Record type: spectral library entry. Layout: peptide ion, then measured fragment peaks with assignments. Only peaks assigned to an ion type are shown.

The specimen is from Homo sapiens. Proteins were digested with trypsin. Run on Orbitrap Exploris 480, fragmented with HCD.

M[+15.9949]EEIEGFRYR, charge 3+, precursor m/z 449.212
120.081 100 imm(F)
136.076 27 imm(Y)
158.093 13 y1-17
175.119 70 y1
213.088 13 b2-64
249.093 17 a2
338.182 16 y2
349.691 84 y5(2+)
400.197 28 y9(3+)
405.205 24 y6-18(2+)
414.211 83 y6(2+)
427.880 40 parent-64(3+)
428.211 40 parent-64(3+) isotope
470.753 81 y7(2+)
477.261 23 y3-17
526.269 37 y8-18(2+)
535.275 75 y8(2+)
590.791 33 y9-18(2+)
599.795 47 y9(2+)
681.346 38 y5-17
810.392 30 y6-17
Certainty: 99%

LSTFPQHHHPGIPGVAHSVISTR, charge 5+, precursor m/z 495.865
120.081 100 imm(F)
173.129 20 a2
175.118 32 y1
201.124 25 b2
400.228 14 y7(2+)
476.280 17 y4
513.791 16 y10(2+)
553.304 14 y11-18(2+)
562.315 73 y11(2+)
575.345 23 y5
620.301 21 b11(2+)
637.292 13 int(PQHHH)
662.380 42 y6
676.359 25 y19(3+)
695.892 15 y14(2+)
799.431 19 y7
870.487 15 y8
1123.624 20 y11
Certainty: 99%

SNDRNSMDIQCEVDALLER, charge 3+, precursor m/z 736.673
174.087 8 a2
175.119 30 y1
201.123 15 int(DI-28)
202.082 15 b2
229.118 9 int(DI)
242.150 9 int(IQ)
243.133 6 int(LE)
304.165 6 y2
417.245 10 y3
460.680 14 b8(2+)
530.331 11 y4
579.282 7 y10-18(2+)
601.367 28 y5
674.281 7 b6
716.393 45 y6
805.321 10 b7
815.465 26 y7
920.351 100 b8
944.504 17 y8
1033.436 22 b9
1047.512 54 y9
1158.554 22 y10-17
1161.496 8 b10
1175.570 11 y10
Certainty: 99%